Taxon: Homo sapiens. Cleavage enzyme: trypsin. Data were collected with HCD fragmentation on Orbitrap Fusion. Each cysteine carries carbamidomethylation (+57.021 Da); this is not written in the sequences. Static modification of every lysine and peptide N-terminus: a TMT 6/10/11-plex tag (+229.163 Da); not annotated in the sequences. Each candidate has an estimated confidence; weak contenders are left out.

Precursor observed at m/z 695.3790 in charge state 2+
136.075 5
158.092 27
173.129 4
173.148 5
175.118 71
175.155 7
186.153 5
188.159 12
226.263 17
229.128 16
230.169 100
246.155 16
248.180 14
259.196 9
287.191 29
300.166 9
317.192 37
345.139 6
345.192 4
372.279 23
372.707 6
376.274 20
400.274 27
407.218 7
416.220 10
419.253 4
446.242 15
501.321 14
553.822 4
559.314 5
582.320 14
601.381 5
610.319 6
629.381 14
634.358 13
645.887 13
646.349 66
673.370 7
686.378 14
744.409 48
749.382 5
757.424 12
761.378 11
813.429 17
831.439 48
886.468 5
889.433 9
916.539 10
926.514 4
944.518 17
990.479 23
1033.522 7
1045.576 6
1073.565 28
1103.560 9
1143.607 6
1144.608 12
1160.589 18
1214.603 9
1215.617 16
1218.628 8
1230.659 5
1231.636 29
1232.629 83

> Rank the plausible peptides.
GITQDSIEAAR - very strong, 99%

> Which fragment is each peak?
* 158.092 = y1-NH3
* 175.118 = y1
* 229.128 = y2-NH3
* 230.169 = whole tag
* 246.155 = y2
* 259.196 = a1
* 287.191 = b1
* 300.166 = y3-NH3
* 317.192 = y3
* 345.139 = TQD internal
* 372.279 = a2
* 400.274 = b2
* 501.321 = b3
* 559.314 = y5
* 601.381 = a4
* 629.381 = b4
* 646.349 = y6
* 686.378 = precursor-H2O^2
* 744.409 = b5
* 761.378 = y7
* 813.429 = b6-H2O
* 831.439 = b6
* 889.433 = y8
* 926.514 = b7-H2O
* 944.518 = b7
* 990.479 = y9
* 1073.565 = b8
* 1103.560 = y10
* 1144.608 = b9

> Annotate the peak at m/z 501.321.
The annotation at m/z 501.321 is b3, which stands for the first 3 residues (GIT), charge 1+.